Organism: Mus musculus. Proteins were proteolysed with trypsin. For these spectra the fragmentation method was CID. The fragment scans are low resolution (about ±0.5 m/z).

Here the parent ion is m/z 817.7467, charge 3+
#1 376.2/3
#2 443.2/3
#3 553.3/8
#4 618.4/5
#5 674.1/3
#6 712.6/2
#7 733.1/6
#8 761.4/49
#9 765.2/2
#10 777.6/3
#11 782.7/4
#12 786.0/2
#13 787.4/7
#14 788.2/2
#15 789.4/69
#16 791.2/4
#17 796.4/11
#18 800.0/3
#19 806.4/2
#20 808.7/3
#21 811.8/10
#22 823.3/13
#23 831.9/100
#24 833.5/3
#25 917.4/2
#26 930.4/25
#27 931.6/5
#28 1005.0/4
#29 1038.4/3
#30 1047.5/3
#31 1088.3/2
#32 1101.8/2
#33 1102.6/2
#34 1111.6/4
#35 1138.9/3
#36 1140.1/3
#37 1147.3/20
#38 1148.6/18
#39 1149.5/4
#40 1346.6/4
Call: (+229.16)-GGVAC(+57.02)DC(+57.02)RPGFDLAQNQK(+229.16)
Confidence: good
Competing matches: nothing close
Modified residues: a TMT 6/10/11-plex tag on the N-terminus, carbamidomethylation on C5, carbamidomethylation on C7 and a TMT 6/10/11-plex tag on K18
Chemical formula: C97[13C]8H169N29[15N]2O32S2
Calculated monoisotopic mass: 2450.2200 Da
Cleavages seen: 6 of 17
Protein's organism: Mus musculus
Order taken from the database: G1-V3, A4-D6, C7-R8, P9-D12, L13-Q15, N16-Q17
Peak annotations: y1 at 376.2, b3 at 443.2, b8++ at 553.3, y3 at 618.4, b12++ at 761.4, b6 at 789.4, prec-H2O+++ at 811.8, y12-NH3++ or y12-H2O++ at 823.3, y12++ at 831.9, b15++ at 917.4, y6 at 930.4, y15++ at 1005.0, b17++ at 1038.4, b8-NH3 at 1088.3, y10 at 1346.6